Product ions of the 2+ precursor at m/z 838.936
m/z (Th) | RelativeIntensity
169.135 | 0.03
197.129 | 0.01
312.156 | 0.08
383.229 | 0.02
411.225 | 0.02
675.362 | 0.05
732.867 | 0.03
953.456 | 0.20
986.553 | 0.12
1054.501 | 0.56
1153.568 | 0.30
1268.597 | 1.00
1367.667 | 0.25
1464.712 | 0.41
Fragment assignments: 675.362 = y5; 953.456 = y7; 1054.501 = y8; 1153.568 = y9; 1268.597 = y10; 1367.667 = y11; 1464.712 = y12; 732.867 = y12++; 169.135 = internal PV-CO; 197.129 = internal PV; 312.156 = internal PVN[Deamidated]; 411.225 = internal PVN[Deamidated]V
Best match: VLPVN[Deamidated]VTDYC[Carbamidomethyl]QLVR (high)
Formula: C74H121N19O23S
Calculated mass: 1675.8603 Da
Bonds covered: 7 of 13
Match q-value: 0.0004
Organism: Homo sapiens
Order not shown by the fragments: V1-L2, D8-Y9, C10-R14

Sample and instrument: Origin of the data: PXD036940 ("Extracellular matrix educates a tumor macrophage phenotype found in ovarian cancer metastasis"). The material is from Homo sapiens. Decellularized tissue sections; ECM enriched, solubilized in 8 M urea, reduced, alkylated, Lys-C and trypsin digested; label-free nanoUPLC-MS/MS (Orbitrap), Mascot search. Experimental condition: clinical group: ovarian cancer metastasis; extract: ECM enrichment, urea solubilization, trypsin digest. Digestion: trypsin. Mass spectrometer: Q Exactive.